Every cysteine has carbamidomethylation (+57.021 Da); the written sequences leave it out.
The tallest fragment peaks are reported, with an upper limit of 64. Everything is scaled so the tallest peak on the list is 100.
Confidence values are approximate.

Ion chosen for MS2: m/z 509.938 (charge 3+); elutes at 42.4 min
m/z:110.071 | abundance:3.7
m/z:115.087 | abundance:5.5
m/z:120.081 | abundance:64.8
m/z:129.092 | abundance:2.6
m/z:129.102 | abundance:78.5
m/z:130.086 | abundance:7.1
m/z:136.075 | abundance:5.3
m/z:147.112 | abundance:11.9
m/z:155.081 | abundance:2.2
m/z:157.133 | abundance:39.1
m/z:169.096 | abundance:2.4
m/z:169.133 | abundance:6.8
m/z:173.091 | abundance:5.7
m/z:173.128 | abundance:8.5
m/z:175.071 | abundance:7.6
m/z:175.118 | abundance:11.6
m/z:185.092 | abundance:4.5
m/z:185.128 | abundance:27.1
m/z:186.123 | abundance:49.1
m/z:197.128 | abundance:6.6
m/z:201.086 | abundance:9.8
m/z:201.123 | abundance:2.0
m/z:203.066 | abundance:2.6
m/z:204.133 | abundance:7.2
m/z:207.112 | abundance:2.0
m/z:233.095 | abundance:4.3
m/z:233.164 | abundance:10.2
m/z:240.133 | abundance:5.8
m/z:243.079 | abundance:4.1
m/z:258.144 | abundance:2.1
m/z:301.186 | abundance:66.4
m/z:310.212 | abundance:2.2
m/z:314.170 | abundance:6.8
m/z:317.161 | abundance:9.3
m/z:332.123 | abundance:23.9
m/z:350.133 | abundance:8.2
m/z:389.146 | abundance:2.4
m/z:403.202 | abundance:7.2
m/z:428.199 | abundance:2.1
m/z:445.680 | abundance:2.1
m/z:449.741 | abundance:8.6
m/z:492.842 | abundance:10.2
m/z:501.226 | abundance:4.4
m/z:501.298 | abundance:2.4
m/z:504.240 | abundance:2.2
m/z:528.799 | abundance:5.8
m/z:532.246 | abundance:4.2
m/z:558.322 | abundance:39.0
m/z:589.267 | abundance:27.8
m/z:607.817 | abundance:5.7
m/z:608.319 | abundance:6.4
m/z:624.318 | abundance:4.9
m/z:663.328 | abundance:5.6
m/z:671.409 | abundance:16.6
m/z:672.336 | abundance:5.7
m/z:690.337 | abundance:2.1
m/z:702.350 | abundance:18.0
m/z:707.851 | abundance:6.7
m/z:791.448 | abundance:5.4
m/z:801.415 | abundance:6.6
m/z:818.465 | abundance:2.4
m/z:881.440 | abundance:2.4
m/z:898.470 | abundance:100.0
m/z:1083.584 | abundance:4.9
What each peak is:
y1 175.12
y3 403.20
y4 532.25
y5 589.27
y6 702.35
y7 801.42
y8 898.47
y8(2+) 449.74
y10 1083.58
y11(2+) 607.82
y12(2+) 672.34
y13(2+) 707.85
b2 185.13
b3 314.17
y8-17 881.44
y12-18(2+) 663.33
a2 157.13
internal-PVL 310.21
internal-MGK 317.16
internal-AEM 332.12
internal-AEMG 389.15
y11(2+) iso1 608.32
Ranked matches:
  IAEMGKPVLGENNR, 99%
Elemental formula: C64H110N20O21S | Monoisotopic mass: 1526.7875 Da | Share of listed intensity explained: 40% | Measured neutral mass: 1526.792 Da
Probably co-isolated: DSFLGSIPGK (2+, m/z 510.77): y1 147.11, b2 203.07, y2 204.13, y3 301.19, b3 350.13, y5 501.30, y6 558.32, y7 671.41

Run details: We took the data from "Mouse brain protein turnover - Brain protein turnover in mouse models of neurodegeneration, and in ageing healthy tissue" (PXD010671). Source species: Mus musculus. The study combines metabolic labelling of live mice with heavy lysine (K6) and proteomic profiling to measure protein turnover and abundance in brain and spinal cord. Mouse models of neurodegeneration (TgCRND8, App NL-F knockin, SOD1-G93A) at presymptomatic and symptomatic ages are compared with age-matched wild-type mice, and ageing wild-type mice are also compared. Recorded for this sample: medium: heavy lysine (13C6-lysine) diet. The proteins were cleaved with trypsin. Fragmentation: HCD; instrument: Q Exactive.